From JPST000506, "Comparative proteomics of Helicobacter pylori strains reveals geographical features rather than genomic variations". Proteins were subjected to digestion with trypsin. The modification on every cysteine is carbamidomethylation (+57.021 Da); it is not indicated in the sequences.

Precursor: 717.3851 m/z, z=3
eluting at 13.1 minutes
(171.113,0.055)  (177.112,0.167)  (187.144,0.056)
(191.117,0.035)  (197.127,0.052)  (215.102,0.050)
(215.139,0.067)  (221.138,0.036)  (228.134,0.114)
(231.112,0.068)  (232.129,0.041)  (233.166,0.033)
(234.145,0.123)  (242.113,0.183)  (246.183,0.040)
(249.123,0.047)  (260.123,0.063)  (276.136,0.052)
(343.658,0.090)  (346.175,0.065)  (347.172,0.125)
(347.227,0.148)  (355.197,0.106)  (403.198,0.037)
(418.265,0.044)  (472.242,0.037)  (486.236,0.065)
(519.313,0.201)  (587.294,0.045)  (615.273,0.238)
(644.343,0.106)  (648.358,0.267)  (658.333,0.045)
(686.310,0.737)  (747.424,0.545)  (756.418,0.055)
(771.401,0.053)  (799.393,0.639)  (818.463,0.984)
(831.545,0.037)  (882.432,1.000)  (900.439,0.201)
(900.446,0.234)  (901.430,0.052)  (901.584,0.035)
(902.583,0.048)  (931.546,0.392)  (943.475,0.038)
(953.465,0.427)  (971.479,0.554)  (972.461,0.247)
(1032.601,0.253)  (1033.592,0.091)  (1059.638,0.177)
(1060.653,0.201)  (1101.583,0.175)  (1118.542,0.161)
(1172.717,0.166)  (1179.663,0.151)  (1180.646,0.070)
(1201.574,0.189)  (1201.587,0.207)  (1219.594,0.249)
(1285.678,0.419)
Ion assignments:
- b6+, 686.310
- b7+, 799.393
- y6+, 648.358
- b5+, 615.273
- y5+, 519.313
- y3+, 347.227
- y2+, 234.145
- b6++, 343.658
- b4+, 486.236
- a7+, 771.401
- y4+, 418.265
ID: REAEEAISAFTLAIETALSK - probable, 90%
Modified residues: none | Monoisotopic mass: 2149.1267 Da | Precursor error: +3.2 ppm | Matched intensity: 22% | Cleavages seen: 9 of 19 | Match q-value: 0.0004 | Organism: Helicobacter pylori | Order taken from the database: R1-E4, S8-I14, S19-K20